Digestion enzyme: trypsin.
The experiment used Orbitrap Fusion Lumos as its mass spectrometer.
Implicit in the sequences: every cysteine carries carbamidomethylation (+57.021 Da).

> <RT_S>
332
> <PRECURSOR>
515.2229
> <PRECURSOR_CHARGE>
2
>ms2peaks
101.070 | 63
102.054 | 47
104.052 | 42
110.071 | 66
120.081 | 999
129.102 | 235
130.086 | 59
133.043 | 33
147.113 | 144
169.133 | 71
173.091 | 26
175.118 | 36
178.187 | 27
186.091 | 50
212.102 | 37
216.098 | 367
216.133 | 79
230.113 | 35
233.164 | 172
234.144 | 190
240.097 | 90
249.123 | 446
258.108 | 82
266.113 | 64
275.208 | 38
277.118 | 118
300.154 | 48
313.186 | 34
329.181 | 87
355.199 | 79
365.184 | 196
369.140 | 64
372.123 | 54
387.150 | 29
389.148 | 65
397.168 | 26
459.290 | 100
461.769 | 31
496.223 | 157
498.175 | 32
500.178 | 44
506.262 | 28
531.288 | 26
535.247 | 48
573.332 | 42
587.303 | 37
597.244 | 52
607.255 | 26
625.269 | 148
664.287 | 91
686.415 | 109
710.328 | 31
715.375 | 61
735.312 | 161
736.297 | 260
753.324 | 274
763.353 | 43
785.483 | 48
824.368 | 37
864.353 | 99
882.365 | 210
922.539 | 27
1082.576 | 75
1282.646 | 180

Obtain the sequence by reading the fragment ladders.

Precursor: m/z 515.2229; charge: 2+; neutral mass: 1028.431 Da.

Take water plus a proton (19.018) as the start and read the y series from the C-terminus:
y1 147.113: +128.095 = K
y2 234.144: +87.031 = S
y3 365.184: +131.040 = M
y4 496.223: +131.039 = M
y5 625.269: +129.046 = E
y6 753.324: +128.055 = Q
y7 882.365: +129.041 = E
Last y -> MH+ (whole peptide): 147.07 = F

The matched peptide reads FEQEMMSK and has a calculated mass of 1028.431 Da.

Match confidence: very high
Interpreted peaks:
- immonium Q, 101.070
- immonium E, 102.054
- immonium M, 104.052
- immonium F, 120.081
- y1-H2O, 129.102
- y1-NH3, 130.086
- y1, 147.113
- y2-H2O, 216.133
- int(EQ-CO), 230.113
- y2, 234.144
- int(EQ-H2O), 240.097
- a2, 249.123
- int(EQ), 258.108
- b2, 277.118
- y3, 365.184
- int(EQE-H2O), 369.140
- int(EQE), 387.150
- int(QEM), 389.148
- y4, 496.223
- y5-H2O, 607.255
- y5, 625.269
- y6-H2O, 735.312
- y6-NH3, 736.297
- y6, 753.324
- y7-H2O, 864.353
- y7, 882.365